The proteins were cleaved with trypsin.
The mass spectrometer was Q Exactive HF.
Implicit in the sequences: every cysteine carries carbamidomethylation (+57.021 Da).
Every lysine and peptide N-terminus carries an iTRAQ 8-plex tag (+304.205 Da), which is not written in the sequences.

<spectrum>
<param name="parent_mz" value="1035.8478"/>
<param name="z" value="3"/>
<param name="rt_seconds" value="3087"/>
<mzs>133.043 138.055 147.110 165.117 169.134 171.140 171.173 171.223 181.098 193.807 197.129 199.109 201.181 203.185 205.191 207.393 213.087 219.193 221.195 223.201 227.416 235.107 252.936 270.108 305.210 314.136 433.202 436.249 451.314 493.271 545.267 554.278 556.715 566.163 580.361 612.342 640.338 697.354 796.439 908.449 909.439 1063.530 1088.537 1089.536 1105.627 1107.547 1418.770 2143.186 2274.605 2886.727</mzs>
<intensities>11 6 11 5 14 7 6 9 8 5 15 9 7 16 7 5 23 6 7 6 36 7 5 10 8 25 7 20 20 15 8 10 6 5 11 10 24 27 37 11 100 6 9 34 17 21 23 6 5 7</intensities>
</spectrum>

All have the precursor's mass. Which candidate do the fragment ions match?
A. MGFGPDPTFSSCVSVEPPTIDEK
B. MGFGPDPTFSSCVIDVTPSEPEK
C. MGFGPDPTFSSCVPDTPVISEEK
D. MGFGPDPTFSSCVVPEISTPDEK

C, that is, MGFGPDPTFSSCVPDTPVISEEK.

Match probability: 99%
Peak labels: 451.31 y1 +K, 580.36 y2 +E, 796.44 y4 +SE, 1105.63 y7 +PVI, 1418.77 y10 +PDT, 436.25 b1 +M, 493.27 b2 +G, 640.34 b3 +F, 697.35 b4 +G, 909.44 b6 +PD, 1107.55 b8 +PT, 1089.54 b8-H2O, 612.34 a3, 169.13 internal-VP-CO, 197.13 internal-VP, 213.09 internal-PD, 235.11 internal-FS, 270.11 internal-GPD, 433.20 internal-PTFS, 133.04 immonium C(cam), 305.21 tag ion